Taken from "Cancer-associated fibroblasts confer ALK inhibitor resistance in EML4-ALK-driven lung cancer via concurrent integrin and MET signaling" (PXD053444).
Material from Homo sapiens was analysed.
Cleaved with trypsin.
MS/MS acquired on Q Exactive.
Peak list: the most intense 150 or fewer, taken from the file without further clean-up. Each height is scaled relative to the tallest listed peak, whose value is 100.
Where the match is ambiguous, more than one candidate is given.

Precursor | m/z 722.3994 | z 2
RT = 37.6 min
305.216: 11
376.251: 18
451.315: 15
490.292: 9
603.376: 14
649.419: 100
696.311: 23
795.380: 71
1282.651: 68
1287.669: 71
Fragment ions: 305.22 [intact tag] | 376.25 [b1] | 451.32 [y1] | 649.42 [y3] | 696.31 [b3] | 795.38 [b4]
Call: (+304.21)-AC(+57.02)C(+57.02)VPTK(+304.21)
Confidence in the match: 0.95
Mods: a TMTpro tag on the N-terminus, carbamidomethylation on C2, carbamidomethylation on C3 and a TMTpro tag on K7
Elemental formula: C49[13C]14H108N12[15N]4O17S2
Calculated monoisotopic mass: 1442.7871 Da
Bond coverage: 4 of 6
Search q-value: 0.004
Neutral mass: 1442.784 Da